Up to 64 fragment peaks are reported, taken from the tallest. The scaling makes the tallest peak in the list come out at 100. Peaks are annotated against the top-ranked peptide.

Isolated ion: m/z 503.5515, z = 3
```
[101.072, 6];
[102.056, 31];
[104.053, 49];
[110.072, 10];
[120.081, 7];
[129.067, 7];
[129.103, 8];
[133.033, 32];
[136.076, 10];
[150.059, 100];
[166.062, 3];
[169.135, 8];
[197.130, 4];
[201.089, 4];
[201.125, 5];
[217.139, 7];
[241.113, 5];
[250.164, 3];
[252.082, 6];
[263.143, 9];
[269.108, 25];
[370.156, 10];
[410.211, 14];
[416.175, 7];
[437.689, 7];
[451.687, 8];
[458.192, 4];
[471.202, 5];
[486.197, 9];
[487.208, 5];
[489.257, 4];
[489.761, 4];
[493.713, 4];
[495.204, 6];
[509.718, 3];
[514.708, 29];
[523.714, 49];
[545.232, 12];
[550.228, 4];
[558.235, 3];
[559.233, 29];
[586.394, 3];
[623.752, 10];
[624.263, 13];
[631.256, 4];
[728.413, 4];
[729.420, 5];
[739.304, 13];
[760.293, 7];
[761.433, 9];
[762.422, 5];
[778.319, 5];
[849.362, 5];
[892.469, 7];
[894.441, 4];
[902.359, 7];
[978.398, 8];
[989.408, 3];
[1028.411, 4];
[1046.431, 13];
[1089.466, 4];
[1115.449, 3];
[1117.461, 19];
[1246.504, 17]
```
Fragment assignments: 101.072 [internal GA-28], 102.056 [immonium E], 104.053 [immonium M], 110.072 [immonium H], 120.081 [immonium F], 129.067 [internal GA], 136.076 [immonium Y], 150.059 [y(1)], 201.089 [internal AE], 241.113 [a(2)], 263.143 [y(2)], 269.108 [b(2)], 370.156 [b(6)^2], 416.175 [b(3)], 451.687 [b(7)^2], 471.202 [internal FAHD], 486.197 [b(8)-18^2], 487.208 [b(4)], 495.204 [b(8)^2], 514.708 [b(9)-18^2], 523.714 [b(9)^2], 550.228 [b(10)-18^2], 559.233 [b(10)^2], 623.752 [b(11)^2], 739.304 [b(6)], 902.359 [b(7)], 989.408 [b(8)], 1028.411 [b(9)-18], 1046.431 [b(9)], 1089.466 [a(10)], 1117.461 [b(10)], 1246.504 [b(11)]
Peptide call: MHFAHDYSGAEIM 99%
Mods: none | Precursor error: +6.8 ppm | Bond coverage: 10 of 12 | Precursor neutral mass: 1507.633 Da | Order taken from the database: M1-H2, H5-D6

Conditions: In terms of species, the sample is from Desulfofundulus sp. TPOSR. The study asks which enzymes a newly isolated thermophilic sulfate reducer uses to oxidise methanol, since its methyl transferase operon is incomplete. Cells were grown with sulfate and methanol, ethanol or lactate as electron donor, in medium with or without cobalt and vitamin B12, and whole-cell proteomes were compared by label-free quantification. Proteins were cut into peptides with trypsin. Mass spectrometer Orbitrap Exploris 480, fragmentation HCD.